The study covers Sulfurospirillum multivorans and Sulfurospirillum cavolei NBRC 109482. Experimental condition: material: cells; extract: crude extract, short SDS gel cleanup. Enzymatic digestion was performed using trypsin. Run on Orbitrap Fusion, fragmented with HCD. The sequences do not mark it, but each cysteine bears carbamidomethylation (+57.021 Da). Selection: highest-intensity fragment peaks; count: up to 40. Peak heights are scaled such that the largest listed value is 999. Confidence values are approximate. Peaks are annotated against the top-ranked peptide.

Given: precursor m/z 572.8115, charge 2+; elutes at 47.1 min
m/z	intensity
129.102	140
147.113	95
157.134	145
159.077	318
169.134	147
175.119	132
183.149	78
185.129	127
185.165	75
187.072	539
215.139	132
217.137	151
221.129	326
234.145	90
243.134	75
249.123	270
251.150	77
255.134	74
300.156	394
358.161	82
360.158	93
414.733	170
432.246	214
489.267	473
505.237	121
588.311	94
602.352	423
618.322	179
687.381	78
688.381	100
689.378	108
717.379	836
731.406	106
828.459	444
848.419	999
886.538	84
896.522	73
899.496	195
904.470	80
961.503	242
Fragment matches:
| m/z | ion |
|---|---|
| 175.12 | y1 +R |
| 588.31 | y5 |
| 687.38 | y6 +V |
| 185.13 | b2 +AL |
| 157.13 | a2 |
Top candidate: ALLCVGNELR (prob. 90%)
PTMs: only the fixed ones
Chemical formula: C48H85N15O15S
Theoretical neutral mass: 1143.6070 Da
Precursor mass error: +1.2 ppm
Bonds covered: 4 of 9
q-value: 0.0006
Source protein: Hydrogenase 4 maturation protease (hyfK, A0AA86DYU5)
Residues: 4-13
Taxon: Sulfurospirillum multivorans
Residues the ladder does not order: A1-L2, L3-C4, G6-L9